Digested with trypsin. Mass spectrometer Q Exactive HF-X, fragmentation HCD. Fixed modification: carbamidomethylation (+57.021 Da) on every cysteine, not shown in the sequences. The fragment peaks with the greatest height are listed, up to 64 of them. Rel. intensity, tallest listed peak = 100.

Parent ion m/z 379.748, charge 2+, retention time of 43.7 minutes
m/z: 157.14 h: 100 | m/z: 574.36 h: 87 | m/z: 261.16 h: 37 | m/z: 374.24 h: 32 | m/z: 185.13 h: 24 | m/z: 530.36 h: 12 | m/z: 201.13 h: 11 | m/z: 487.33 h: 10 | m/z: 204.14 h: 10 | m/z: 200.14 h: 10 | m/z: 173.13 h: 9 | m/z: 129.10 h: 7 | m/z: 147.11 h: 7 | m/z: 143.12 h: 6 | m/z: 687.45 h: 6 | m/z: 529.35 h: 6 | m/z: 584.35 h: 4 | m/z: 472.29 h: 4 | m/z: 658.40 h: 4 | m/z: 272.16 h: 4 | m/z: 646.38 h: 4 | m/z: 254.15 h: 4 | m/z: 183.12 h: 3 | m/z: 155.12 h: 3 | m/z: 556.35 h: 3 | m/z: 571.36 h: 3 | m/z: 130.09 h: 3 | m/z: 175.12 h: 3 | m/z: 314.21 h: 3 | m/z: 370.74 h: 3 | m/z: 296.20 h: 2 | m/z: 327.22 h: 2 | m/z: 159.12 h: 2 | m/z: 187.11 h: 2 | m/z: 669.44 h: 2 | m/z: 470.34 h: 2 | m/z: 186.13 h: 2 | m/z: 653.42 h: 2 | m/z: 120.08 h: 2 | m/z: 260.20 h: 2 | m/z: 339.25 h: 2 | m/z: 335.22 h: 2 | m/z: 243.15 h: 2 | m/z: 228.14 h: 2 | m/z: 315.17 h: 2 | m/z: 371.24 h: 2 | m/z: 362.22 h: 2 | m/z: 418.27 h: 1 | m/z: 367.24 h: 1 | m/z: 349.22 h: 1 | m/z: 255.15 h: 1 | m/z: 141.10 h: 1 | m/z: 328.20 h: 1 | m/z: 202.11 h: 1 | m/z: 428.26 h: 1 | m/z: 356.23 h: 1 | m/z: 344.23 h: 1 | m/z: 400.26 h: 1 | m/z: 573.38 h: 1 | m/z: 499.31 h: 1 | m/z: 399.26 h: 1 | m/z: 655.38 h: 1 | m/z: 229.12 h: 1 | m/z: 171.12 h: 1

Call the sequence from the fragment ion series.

Charge 2+ and m/z 379.748 put the neutral mass of the precursor at 757.481 Da.

Beginning at water plus a proton (19.018), read the y ions from the C-terminus:
y1 147.11: +128.09 = K
y2 204.14: +57.03 = G
y3 261.16: +57.02 = G
y4 374.24: +113.08 = L/I
y5 487.33: +113.09 = L/I
y6 574.36: +87.03 = S
y7 687.45: +113.09 = L/I
Whole peptide (MH+) minus the last y ion: 71.04 = A

For the b series, read from the N-terminus and start from a proton (1.007):
b2 185.13: +184.12 = possibly A + L/I (order not shown)
b3 272.16: +87.03 = S

Result: ALSLLGGK, 757.470 Da (calculated). These steps cannot tell L from I.

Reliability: 0.99
Assignments:
129.10	y1-H2O
130.09	y1-NH3
143.12	internal LG-CO
147.11	y1
157.14	a2
171.12	internal LG
173.13	internal LS-CO
183.12	internal LS-H2O
185.13	b2
186.13	y2-H2O
187.11	y2-NH3
201.13	internal LS
204.14	y2
228.14	internal LGG
243.15	y3-H2O
254.15	b3-H2O
261.16	y3
272.16	b3
296.20	internal LSL-H2O
314.21	internal LSL
335.22	y7-H2O++
344.23	y7++
356.23	y4-H2O
367.24	b4-H2O
370.74	precursor-H2O++
371.24	precursor-NH3++
374.24	y4
487.33	y5
556.35	y6-H2O
574.36	y6
669.44	y7-H2O
687.45	y7